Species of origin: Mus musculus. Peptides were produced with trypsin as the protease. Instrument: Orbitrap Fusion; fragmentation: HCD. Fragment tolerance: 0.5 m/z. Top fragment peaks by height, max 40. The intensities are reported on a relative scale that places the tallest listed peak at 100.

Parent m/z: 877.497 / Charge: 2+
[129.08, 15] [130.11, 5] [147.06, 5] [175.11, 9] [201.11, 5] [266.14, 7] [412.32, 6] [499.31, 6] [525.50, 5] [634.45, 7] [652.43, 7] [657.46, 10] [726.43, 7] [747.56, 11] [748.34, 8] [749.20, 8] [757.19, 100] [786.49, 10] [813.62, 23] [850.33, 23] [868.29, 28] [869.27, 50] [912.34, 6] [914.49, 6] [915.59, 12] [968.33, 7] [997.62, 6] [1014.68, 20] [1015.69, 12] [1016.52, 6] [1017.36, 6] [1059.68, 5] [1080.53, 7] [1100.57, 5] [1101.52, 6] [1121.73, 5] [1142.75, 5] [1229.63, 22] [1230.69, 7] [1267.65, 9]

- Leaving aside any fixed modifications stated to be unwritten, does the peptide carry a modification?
  The answer is no.

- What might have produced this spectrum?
  * KLPSVSQGANDVALAKR - very strong, 99%

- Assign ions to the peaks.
  175.11 (y1), 525.50 (b5), 634.45 (b13^2), 657.46 (y6), 726.43 (b15^2), 757.19 (y15^2), 813.62 (y16^2), 850.33 (b9-H2O), 997.62 (y10-NH3), 1014.68 (y10), 1015.69 (y10 M+1), 1080.53 (b11-NH3), 1142.75 (y11), 1229.63 (y12), 1230.69 (y12 M+1), 1267.65 (b13)

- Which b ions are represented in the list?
  b5, b13 and b15.